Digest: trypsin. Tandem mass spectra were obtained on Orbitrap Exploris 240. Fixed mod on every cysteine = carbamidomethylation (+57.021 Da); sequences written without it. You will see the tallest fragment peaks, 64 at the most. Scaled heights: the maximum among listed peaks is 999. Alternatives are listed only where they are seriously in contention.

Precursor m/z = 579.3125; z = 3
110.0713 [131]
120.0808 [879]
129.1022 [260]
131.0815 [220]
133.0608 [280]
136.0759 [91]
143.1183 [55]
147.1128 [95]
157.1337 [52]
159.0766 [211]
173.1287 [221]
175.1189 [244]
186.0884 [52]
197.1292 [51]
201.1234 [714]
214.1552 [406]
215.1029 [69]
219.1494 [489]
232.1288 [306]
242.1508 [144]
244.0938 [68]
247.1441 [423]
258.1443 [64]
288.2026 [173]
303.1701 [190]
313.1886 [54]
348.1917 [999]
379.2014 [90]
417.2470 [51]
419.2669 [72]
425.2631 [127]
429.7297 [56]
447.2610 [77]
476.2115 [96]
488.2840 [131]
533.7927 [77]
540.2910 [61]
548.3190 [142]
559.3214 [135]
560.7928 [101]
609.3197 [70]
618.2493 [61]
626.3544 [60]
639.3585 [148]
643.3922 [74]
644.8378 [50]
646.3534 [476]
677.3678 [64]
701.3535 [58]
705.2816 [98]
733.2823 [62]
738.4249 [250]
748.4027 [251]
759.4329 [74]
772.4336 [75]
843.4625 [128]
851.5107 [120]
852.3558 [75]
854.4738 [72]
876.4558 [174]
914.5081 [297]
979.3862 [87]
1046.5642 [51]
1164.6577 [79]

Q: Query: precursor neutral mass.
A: 1734.916 Da, i.e. (m/z − 1.00728) × 3.

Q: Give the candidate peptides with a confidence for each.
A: SAVDQAGGAQIVVDHLR 90%

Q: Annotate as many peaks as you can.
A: 738.4249 -> y6; 175.1189 -> y1; 131.0815 -> a2; 159.0766 -> b2; 288.2026 -> y2; 639.3585 -> y5; 110.0713 -> immonium H; 425.2631 -> y3; 851.5107 -> y7; 1164.6577 -> y11; 258.1443 -> b3; 540.2910 -> y4

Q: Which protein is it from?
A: Rap1 GTPase-GDP dissociation stimulator 1 (RAP1GDS1, G1TBU8), residues 125 to 141.

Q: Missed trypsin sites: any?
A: None were missed.

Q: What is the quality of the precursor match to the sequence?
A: The m/z should be 579.3077 in theory, so the error is +8.3 ppm.